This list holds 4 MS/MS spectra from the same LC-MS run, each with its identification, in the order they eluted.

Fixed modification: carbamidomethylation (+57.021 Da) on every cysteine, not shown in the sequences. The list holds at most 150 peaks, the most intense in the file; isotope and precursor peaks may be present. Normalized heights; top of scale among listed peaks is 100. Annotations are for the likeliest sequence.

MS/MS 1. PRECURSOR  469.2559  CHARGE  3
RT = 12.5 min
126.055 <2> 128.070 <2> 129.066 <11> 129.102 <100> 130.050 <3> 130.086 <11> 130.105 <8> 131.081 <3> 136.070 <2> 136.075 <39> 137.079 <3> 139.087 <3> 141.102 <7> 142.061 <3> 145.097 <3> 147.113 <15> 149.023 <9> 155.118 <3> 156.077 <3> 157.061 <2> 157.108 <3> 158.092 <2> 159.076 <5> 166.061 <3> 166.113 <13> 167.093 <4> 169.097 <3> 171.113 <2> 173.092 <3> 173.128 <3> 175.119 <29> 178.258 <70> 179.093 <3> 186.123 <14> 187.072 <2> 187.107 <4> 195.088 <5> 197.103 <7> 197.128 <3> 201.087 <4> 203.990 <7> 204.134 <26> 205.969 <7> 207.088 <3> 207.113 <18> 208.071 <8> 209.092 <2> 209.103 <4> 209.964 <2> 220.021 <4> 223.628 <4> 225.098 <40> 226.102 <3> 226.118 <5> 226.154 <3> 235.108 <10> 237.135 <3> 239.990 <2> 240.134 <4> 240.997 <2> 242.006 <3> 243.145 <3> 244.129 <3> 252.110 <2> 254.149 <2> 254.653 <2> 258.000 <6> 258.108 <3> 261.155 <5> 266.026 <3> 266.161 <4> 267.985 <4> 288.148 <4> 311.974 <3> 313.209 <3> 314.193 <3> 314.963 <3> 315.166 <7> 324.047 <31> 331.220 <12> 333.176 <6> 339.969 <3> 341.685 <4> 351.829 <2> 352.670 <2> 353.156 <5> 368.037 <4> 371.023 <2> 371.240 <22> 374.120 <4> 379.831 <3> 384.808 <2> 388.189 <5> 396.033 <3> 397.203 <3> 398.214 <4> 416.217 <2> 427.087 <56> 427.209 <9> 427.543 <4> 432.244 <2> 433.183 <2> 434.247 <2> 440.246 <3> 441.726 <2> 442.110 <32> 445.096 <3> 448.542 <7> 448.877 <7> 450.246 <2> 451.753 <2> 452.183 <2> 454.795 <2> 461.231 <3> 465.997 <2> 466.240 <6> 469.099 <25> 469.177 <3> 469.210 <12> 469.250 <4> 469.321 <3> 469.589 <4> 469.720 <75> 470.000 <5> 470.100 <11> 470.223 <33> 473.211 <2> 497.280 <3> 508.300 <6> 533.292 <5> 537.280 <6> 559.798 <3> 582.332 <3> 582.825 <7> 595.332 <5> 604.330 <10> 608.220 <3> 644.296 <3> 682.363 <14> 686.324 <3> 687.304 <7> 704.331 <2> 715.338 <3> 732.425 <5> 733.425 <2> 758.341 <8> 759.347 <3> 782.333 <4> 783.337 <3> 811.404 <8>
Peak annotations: 129.102 -> y1-H2O, 225.098 -> b2, 204.134 -> y2, 147.113 -> y1, 186.123 -> y2-H2O, 130.086 -> y1-NH3, 604.330 -> y6, 130.105 -> y1-H2O+i, 197.103 -> a2, 582.825 -> y11-NH3²⁺, 315.166 -> y3-H2O, 537.280 -> b5, 466.240 -> b4, 333.176 -> y3, 732.425 -> y7, 353.156 -> b3, 533.292 -> y5, 187.107 -> y2-NH3, 167.093 -> y3²⁺, 226.102 -> b2+i, 440.246 -> y12³⁺, 207.088 -> b2-H2O, 582.332 -> y11-H2O²⁺, 432.244 -> y4, 733.425 -> y7+i
Putative peptide: SHQLAHKATVEGK
Chance of being right: 99%
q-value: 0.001; Observed mass: 1404.746 Da

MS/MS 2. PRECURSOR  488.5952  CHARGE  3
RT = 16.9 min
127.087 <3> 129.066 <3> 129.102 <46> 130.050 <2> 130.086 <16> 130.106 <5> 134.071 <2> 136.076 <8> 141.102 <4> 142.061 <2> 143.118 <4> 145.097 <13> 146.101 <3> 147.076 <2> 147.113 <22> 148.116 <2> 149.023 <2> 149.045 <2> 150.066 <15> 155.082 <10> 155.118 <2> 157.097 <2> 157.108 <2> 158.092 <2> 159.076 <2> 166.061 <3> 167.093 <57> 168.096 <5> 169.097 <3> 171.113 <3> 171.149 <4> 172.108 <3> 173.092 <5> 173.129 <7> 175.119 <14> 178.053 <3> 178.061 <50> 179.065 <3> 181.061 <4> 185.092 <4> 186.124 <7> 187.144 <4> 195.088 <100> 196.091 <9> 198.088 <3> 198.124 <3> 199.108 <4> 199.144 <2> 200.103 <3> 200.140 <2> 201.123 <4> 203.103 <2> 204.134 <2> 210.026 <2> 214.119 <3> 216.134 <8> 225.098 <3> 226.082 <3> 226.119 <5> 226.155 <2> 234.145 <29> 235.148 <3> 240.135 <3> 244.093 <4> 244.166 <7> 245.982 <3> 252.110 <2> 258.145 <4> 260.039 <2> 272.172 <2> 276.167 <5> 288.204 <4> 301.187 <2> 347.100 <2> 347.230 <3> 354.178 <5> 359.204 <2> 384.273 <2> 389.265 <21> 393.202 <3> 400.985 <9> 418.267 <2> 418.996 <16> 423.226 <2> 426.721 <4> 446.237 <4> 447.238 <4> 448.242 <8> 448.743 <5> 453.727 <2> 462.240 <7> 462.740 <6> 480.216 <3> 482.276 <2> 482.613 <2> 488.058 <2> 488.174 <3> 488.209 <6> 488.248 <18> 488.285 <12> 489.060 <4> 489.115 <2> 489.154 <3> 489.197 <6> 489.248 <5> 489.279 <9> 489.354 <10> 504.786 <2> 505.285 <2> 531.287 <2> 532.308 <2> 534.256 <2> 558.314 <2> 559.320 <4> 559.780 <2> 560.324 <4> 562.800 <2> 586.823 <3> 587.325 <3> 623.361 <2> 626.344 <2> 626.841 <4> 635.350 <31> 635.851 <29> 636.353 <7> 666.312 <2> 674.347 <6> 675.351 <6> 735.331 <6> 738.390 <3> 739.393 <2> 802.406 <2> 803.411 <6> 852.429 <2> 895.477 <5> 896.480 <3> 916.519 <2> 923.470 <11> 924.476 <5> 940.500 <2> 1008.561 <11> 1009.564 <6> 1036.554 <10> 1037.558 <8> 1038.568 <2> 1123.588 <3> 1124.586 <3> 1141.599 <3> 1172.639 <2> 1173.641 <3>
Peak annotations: 195.088 -> b2, 167.093 -> a2, 129.102 -> y1-H2O, 635.350 -> y12²⁺, 635.851 -> y12²⁺+i, 234.145 -> y2, 147.113 -> y1, 130.086 -> y1-NH3, 196.091 -> b2+i, 216.134 -> y2-H2O, 636.353 -> y12²⁺+2i, 354.178 -> PGAQ internal, 226.119 -> PGA internal, 130.106 -> y1-H2O+i, 168.096 -> a2+i, 258.145 -> y5-NH3²⁺, 201.123 -> y4-NH3²⁺, 626.841 -> y12-NH3²⁺, 587.325 -> y11²⁺+i, 586.823 -> y11²⁺, 235.148 -> y2+i, 1173.641 -> y11+i, 347.230 -> y3, 1172.639 -> y11, 626.344 -> y12-H2O²⁺, 532.308 -> y5, 418.267 -> y4, 148.116 -> y1+i, 623.361 -> PGAQIR internal, 558.314 -> y10²⁺, 916.519 -> y8
Putative peptide: GHPGAQIRDNALSK
Chance of being right: 99%
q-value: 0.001; Observed mass: 1462.764 Da

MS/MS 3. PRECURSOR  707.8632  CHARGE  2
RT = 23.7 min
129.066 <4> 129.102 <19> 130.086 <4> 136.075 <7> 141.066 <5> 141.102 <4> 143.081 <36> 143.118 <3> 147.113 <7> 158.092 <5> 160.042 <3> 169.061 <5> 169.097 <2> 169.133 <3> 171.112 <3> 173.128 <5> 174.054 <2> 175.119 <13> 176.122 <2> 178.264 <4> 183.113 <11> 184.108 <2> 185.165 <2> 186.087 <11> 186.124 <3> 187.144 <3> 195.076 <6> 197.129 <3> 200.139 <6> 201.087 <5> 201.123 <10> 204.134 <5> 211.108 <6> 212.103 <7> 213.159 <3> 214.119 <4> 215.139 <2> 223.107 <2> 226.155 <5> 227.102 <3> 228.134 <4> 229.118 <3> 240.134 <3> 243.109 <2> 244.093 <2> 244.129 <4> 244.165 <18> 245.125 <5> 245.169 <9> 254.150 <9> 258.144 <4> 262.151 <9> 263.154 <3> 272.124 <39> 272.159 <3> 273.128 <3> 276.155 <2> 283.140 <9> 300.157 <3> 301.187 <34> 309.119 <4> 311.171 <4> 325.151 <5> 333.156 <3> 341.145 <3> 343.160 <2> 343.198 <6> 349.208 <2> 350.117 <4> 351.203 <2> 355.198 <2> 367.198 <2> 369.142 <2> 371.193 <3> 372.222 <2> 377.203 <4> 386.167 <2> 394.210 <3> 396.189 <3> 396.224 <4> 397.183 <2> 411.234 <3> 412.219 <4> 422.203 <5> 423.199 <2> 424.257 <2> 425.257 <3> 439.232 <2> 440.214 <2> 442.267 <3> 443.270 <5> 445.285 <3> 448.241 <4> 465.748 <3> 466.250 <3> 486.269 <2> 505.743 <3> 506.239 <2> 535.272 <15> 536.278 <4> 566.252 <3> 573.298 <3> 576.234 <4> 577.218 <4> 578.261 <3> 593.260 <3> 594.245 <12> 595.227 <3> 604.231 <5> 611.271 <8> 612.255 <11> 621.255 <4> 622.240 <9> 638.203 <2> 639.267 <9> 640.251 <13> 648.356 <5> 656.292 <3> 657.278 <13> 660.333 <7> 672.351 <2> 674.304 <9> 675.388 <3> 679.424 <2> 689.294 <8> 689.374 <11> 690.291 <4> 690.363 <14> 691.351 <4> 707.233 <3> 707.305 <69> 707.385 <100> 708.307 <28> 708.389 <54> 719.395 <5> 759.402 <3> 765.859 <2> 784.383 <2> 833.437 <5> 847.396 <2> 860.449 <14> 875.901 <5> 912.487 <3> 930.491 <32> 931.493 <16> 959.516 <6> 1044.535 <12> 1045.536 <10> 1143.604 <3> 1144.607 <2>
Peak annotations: 272.124 -> b3, 143.081 -> b2, 930.491 -> y9, 129.102 -> y1-H2O, 931.493 -> y9+i, 535.272 -> y5, 1044.535 -> y10, 1045.536 -> y10+i, 254.150 -> AIS-H2O internal, 283.140 -> PNA internal, 147.113 -> y1, 343.198 -> a4, 648.356 -> y6, 719.395 -> y7, 833.437 -> y8, 325.151 -> EVN-H2O internal, 536.278 -> y5+i, 377.203 -> y3, 258.144 -> y2-H2O, 244.129 -> a3, 311.171 -> VNP internal, 130.086 -> y1-NH3, 396.224 -> PNAI internal, 448.241 -> y4, 465.748 -> y9²⁺, 273.128 -> b3+i, 371.193 -> b4, 912.487 -> y9-H2O, 1143.604 -> y11, 272.159 -> AIS internal, 466.250 -> y9²⁺+i, 300.157 -> AEV internal, 343.160 -> EVN internal, 1144.607 -> y11+i, 440.214 -> EVNP internal, 276.155 -> y2, 397.183 -> NPNA internal
Putative peptide: AAEVNPNAISATEK
Chance of being right: 99%
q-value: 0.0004; Observed mass: 1413.712 Da

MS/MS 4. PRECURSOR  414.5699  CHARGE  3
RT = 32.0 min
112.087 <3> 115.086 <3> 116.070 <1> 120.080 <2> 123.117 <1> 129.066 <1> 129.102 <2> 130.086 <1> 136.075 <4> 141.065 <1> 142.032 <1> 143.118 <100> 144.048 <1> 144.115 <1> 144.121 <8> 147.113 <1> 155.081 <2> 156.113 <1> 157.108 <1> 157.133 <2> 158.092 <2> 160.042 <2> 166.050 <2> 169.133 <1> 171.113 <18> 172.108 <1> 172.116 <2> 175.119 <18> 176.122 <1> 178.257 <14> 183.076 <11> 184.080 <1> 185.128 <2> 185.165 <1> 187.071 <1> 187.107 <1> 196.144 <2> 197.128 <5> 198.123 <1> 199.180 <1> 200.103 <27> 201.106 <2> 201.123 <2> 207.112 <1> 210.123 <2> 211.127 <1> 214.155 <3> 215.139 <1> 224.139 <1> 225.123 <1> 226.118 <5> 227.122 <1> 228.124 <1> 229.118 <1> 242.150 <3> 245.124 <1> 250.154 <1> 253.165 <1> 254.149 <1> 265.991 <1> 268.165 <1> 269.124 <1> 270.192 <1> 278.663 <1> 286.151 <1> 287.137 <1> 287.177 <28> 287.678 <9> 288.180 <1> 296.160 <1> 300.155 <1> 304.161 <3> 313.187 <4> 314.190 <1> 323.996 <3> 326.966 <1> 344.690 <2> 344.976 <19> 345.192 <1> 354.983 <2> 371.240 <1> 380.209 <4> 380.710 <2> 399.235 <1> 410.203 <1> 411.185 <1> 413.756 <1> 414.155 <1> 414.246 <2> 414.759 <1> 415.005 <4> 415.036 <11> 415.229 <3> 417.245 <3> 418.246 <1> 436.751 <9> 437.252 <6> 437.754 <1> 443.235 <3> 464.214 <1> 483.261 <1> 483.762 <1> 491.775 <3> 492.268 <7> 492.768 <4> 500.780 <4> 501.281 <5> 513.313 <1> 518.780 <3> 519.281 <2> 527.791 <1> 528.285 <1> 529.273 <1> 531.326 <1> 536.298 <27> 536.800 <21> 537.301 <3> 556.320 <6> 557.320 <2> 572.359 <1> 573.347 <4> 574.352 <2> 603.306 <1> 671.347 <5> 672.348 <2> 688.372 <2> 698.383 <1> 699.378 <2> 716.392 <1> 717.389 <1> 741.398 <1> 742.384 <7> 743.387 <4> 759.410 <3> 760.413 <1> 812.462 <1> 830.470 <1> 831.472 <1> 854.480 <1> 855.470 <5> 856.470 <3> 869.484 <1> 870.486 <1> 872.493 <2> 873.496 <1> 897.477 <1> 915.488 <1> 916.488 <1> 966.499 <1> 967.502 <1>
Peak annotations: 143.118 -> a2, 287.177 -> y4²⁺, 536.298 -> y9²⁺, 200.103 -> AQ internal, 536.800 -> y9²⁺+i, 171.113 -> b2, 175.119 -> y1, 436.751 -> y7²⁺, 287.678 -> y4²⁺+i, 144.121 -> a2+i, 742.384 -> y6-NH3, 492.268 -> y8-NH3²⁺, 437.252 -> y7²⁺+i, 556.320 -> y4-NH3, 855.470 -> y7-NH3, 501.281 -> y8²⁺+i, 671.347 -> y5-NH3, 573.347 -> y4, 313.187 -> IAQ internal, 500.780 -> y8²⁺, 492.768 -> y8-NH3²⁺+i, 380.209 -> y6²⁺, 743.387 -> y6-NH3+i, 856.470 -> y7-NH3+i, 304.161 -> y2, 242.150 -> b3, 537.301 -> y9²⁺+2i, 443.235 -> y3-NH3, 759.410 -> y6, 112.087 -> imm. R-NH3, 491.775 -> y8-H2O²⁺, 214.155 -> a3, 157.133 -> IA-CO internal, 872.493 -> y7, 201.106 -> AQ internal+i, 158.092 -> y1-NH3, 557.320 -> y4-NH3+i, 672.348 -> y5-NH3+i, 344.690 -> y5²⁺, 380.710 -> y6²⁺+i, 574.352 -> y4+i, 185.128 -> IA internal, 172.116 -> b2+i, 688.372 -> y5, 201.123 -> DL-CO internal, 229.118 -> DL internal, 300.155 -> LAD internal, 760.413 -> y6+i, 437.754 -> y7²⁺+2i, 286.151 -> y2-H2O, 172.108 -> AQ-CO internal, 399.235 -> LRE internal, 345.192 -> y5²⁺+i, 873.496 -> y7+i, 157.108 -> y1-H2O, 854.480 -> y7-H2O, 270.192 -> LR internal, 176.122 -> y1+i, 224.139 -> b3-H2O, 187.071 -> AD internal, 741.398 -> y6-H2O, 278.663 -> y4-NH3²⁺, 314.190 -> IAQ internal+i, 287.137 -> y2-NH3, 288.180 -> y4²⁺+2i
Putative peptide: GIAQLADLRER
Chance of being right: 99%
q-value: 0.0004; Observed mass: 1240.688 Da

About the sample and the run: The proteins had been digested by trypsin. Recorded with HCD fragmentation (instrument: Orbitrap Fusion Lumos).